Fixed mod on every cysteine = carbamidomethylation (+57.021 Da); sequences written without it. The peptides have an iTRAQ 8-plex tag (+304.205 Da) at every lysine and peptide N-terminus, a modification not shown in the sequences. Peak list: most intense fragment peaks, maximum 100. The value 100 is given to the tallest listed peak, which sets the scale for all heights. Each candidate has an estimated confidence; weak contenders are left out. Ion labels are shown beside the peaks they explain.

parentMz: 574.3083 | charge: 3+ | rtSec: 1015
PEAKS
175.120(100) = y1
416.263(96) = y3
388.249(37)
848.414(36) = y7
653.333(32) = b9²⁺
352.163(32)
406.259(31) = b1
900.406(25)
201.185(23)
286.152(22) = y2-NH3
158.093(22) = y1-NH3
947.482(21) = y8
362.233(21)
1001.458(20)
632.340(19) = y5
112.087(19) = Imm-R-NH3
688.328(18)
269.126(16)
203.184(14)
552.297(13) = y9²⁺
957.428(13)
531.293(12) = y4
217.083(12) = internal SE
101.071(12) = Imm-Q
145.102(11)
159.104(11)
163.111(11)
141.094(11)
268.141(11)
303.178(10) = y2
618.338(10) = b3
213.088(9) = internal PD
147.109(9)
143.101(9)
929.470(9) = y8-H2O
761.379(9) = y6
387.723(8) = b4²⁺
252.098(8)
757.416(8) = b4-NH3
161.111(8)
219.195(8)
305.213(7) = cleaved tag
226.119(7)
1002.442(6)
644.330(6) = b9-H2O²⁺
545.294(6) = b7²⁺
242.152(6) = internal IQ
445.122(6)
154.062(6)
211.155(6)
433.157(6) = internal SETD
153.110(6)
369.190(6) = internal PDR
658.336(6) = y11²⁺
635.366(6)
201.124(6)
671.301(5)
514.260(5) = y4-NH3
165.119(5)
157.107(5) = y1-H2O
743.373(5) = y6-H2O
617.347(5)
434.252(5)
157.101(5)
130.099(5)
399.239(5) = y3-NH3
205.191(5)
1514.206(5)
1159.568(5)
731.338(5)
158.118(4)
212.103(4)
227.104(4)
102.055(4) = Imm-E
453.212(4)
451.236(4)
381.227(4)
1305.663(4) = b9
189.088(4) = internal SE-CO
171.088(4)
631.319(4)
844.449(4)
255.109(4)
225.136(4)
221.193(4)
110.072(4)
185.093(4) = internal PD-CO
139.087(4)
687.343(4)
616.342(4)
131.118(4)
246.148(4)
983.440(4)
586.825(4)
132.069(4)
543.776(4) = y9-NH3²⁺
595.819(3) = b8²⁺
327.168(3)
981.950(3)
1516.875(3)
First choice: TPDRVSETDIQR
Estimated confidence: very strong
Formula: C64[13C]7H121N22[15N]O26; Monoisotopic mass: 1719.9058 Da; Explained intensity: 54%; Cleavages seen: 10 of 11; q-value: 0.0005; Measured neutral mass: 1719.903 Da; Residues the ladder does not order: P2-D3

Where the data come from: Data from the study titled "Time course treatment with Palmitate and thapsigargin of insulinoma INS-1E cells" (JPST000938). Origin (species): Rattus rattus. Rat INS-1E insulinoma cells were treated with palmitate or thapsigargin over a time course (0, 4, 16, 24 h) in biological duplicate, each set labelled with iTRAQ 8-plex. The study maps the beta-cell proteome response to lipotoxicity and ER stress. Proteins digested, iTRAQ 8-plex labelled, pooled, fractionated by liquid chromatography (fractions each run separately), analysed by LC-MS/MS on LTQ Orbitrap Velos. Conditions of this sample: material: INS-1E insulinoma cells; strain: INS-1E. The proteins underwent trypsin digestion. Tandem mass spectra were obtained on LTQ Orbitrap Velos by means of HCD fragmentation.